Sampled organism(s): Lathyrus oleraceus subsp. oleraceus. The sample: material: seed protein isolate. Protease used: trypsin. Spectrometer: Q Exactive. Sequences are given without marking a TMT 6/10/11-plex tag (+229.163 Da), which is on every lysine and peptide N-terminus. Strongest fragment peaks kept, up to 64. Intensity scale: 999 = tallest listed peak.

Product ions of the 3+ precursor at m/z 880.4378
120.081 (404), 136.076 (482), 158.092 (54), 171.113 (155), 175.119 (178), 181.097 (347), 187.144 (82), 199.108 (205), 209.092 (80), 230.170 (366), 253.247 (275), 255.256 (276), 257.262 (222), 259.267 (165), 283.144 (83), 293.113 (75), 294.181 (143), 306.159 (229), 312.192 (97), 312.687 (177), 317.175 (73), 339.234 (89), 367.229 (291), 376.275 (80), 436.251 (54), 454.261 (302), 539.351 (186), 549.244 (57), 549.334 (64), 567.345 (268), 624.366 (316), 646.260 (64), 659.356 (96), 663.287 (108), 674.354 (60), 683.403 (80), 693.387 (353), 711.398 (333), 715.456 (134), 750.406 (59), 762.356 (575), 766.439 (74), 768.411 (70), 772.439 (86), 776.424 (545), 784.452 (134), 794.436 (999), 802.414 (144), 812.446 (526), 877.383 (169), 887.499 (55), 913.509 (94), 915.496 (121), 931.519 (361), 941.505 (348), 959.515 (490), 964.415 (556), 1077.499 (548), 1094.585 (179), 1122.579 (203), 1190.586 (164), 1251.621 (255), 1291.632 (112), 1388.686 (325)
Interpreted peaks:
175.119,y1
306.159,y2
549.244,y4
663.287,y5
762.356,y6
877.383,y7
964.415,y8
1077.499,y9
1190.586,y10
1291.632,y11
1388.686,y12
367.229,b1
454.261,b2
567.345,b3
624.366,b4
312.687,b4++
711.398,b5
812.446,b6
959.515,b7
1122.579,b8
1251.621,b9
158.092,y1-NH3
646.260,y5-NH3
436.251,b2-H2O
549.334,b3-H2O
693.387,b5-H2O
794.436,b6-H2O
941.505,b7-H2O
339.234,a1
539.351,a3
683.403,a5
784.452,a6
931.519,a7
1094.585,a8
171.113,LG internal
181.097,PT-H2O internal
199.108,PT internal
293.113,YE internal
294.181,PTI-H2O internal
312.192,PTI internal
120.081,imm(F)
136.076,imm(Y)
230.170,whole tag
Proposed peptide: HSLGSTFYEPTIISDVNNEMR [0.99]
Modified residues: only the fixed ones
Molecular formula: C112[13C]4H180N29[15N]O38S
Mass error: +0.6 ppm
Intensity explained: 80%
Bonds covered: 19 of 20
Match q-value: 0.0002
Protein match: Succinate-semialdehyde dehydrogenase (KIW84_010327, A0A9D4YJN2)
Organism: Pisum sativum
Order taken from the database: N18-E19